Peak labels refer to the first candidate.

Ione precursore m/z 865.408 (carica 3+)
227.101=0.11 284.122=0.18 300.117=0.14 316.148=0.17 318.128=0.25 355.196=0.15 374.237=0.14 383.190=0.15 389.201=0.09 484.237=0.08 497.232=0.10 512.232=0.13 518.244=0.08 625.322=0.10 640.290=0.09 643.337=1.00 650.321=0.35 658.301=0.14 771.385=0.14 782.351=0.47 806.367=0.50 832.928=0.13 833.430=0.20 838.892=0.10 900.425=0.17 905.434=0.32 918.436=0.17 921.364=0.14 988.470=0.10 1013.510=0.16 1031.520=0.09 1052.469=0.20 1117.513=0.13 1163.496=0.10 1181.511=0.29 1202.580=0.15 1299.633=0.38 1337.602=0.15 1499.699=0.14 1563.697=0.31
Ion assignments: 374.237 = y3, 643.337 = y6, 806.367 = y7, 905.434 = y8, 1052.469 = y9, 1181.511 = y10, 1337.602 = y12, 1563.697 = y14, 782.351 = y14²⁺, 838.892 = y15²⁺, 318.128 = b3, 518.244 = b5, 918.436 = b9, 1031.520 = b10, 625.322 = y6-H2O, 988.470 = y9-CH4SO, 1117.513 = y10-CH4SO, 1163.496 = y10-H2O, 1499.699 = y14-CH4SO, 300.117 = b3-H2O, 658.301 = b7-H2O, 771.385 = b8-H2O, 900.425 = b9-H2O, 1013.510 = b10-H2O, 227.101 = internal-PE, 284.122 = internal-PEG, 316.148 = internal-TDV, 383.190 = internal-PEGV, 497.232 = internal-PGDNI, 512.232 = internal-PEGVE
Candidates, best first:
* TTDVTGTIELPEGVEM[Oxidation]VM[Dioxidation]PGDNIK (prob. 0.40)
* something unlisted (prob. 0.60)

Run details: The digesting enzyme was trypsin. Mass spectrometer Orbitrap Fusion Lumos, fragmentation HCD.